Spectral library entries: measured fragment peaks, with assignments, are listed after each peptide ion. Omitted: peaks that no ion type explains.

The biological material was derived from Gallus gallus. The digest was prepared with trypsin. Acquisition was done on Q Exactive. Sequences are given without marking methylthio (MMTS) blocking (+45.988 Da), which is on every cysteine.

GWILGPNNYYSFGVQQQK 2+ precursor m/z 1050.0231
<pre>
120.081; 14 = imm F
136.076; 20 = imm Y
147.113; 11 = y1
159.092; 10 = imm W
212.102; 11 = internal PN
216.112; 9 = a2
228.134; 11 = internal VQ
244.109; 100 = b2
258.145; 10 = y2-NH3
275.171; 9 = y2
357.199; 49 = b3
514.264; 14 = y4-NH3
531.289; 18 = y4
687.379; 32 = y6
834.441; 23 = y7
921.479; 42 = y8
1084.535; 43 = y9
1361.643; 13 = y11
1572.724; 22 = y13
1629.762; 47 = y14
</pre>
Estimated probability: 0.99

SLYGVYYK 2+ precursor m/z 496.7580
<pre>
130.084; 11 = y1-NH3
136.076; 58 = imm Y
147.113; 19 = y1
173.129; 100 = a2
201.124; 16 = b2
292.165; 3 = y2-H2O
310.176; 20 = y2
320.161; 19 = internal YGV
455.229; 5 = y3-H2O
473.244; 14 = y3
483.223; 3 = internal YGVY
572.310; 3 = y4
629.330; 13 = y5
792.394; 21 = y6
</pre>
Estimated probability: 0.99

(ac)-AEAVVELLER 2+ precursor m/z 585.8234
<pre>
102.055; 43 = imm E
114.055; 35 = b1
158.093; 3 = y1-NH3
175.119; 29 = y1
227.175; 3 = internal LL
229.118; 8 = internal VE
243.099; 96 = b2
300.155; 2 = internal EAV
304.162; 13 = y2
314.135; 80 = b3
342.202; 6 = internal VEL
400.219; 4 = y3-NH3
413.203; 19 = b4
417.246; 11 = y3
512.274; 6 = b5
530.329; 22 = y4
659.374; 38 = y5
758.440; 100 = y6
857.508; 42 = y7
928.549; 16 = y8
</pre>
Estimated probability: 0.99

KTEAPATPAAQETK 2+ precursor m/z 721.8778
<pre>
129.102; 76 = y1-H2O
147.113; 21 = y1
248.160; 24 = y2
302.135; 12 = internal TEA
359.192; 12 = b3
368.193; 8 = internal PAAQ
402.234; 10 = a4
412.217; 9 = b4-H2O
430.231; 24 = b4
505.262; 8 = y4
576.299; 9 = y5
699.367; 12 = b7
744.389; 54 = y7
995.511; 10 = y10-H2O
1013.526; 100 = y10
1084.563; 20 = y11
1195.594; 11 = b12
1213.610; 16 = y12
1314.650; 20 = y13
</pre>
Estimated probability: 0.99

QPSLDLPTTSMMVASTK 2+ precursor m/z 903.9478
<pre>
104.053; 11 = imm M
129.102; 14 = y1-H2O
147.113; 14 = y1
208.107; 18 = b2-H2O
248.162; 8 = y2
296.124; 12 = b3-NH3
316.150; 35 = internal SLD
335.193; 13 = y3
406.229; 18 = y4
409.208; 16 = b4-NH3
505.298; 7 = y5
524.236; 51 = b5-NH3
577.285; 7 = y11++
636.336; 14 = y6
854.403; 9 = y8
894.946; 88 = parent-H2O++
955.456; 10 = y9
1056.497; 9 = y10
1153.560; 100 = y11
1266.633; 16 = y12
1284.579; 10 = b12-H2O
1381.656; 14 = y13
</pre>
Estimated probability: 0.90

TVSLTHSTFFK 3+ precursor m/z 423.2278
<pre>
110.072; 24 = imm H
120.081; 100 = imm F
147.114; 29 = y1
173.129; 88 = a2
183.113; 4 = b2-H2O
201.127; 21 = b2
221.129; 6 = y3++
294.181; 10 = y2
425.214; 5 = y7-H2O++
434.224; 4 = y7++
534.279; 7 = y9++
629.326; 9 = y5
</pre>
Estimated probability: 0.99